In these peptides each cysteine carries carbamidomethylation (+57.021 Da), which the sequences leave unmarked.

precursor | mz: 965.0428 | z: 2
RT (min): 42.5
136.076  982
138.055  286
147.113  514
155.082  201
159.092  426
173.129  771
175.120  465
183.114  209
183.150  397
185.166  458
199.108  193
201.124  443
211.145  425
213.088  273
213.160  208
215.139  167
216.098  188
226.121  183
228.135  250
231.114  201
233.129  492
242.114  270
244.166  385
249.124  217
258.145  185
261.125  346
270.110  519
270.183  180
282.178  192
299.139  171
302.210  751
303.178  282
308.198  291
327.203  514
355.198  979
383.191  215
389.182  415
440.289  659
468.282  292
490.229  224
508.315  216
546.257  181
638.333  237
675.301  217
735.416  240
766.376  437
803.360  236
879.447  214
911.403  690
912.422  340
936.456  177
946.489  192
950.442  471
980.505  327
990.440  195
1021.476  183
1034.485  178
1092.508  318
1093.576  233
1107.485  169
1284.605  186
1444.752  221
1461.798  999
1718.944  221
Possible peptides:
  LPSGLPASLLTLYLDNNK | 99%
Mods: none
Precursor mass error: +4.8 ppm
Explained intensity: 38%
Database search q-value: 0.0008
Residues the ladder does not order: L1-P2, S3-G4, P6-L9, Y13-L14, D15-N17
Ion assignments:
y1: 147.113
y4: 490.229
y6: 766.376
y7: 879.447
y8: 980.505
y9: 1093.576
y13: 1461.798
y16: 1718.944
b2: 211.145
b4: 355.198
b5: 468.282
y13-17: 1444.752
a2: 183.150
a3: 270.183
a4: 327.203
a5: 440.289
int(PSG): 242.114
int(SGL): 258.145
imm. Y: 136.076

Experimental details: The sample was sourced from Ursus arctos arctos. Sample conditions: material: blood plasma (EDTA); extract: 50K MWCO filter permeate. Digestion of the proteins employed trypsin. Instrument: Q Exactive HF; fragmentation: HCD.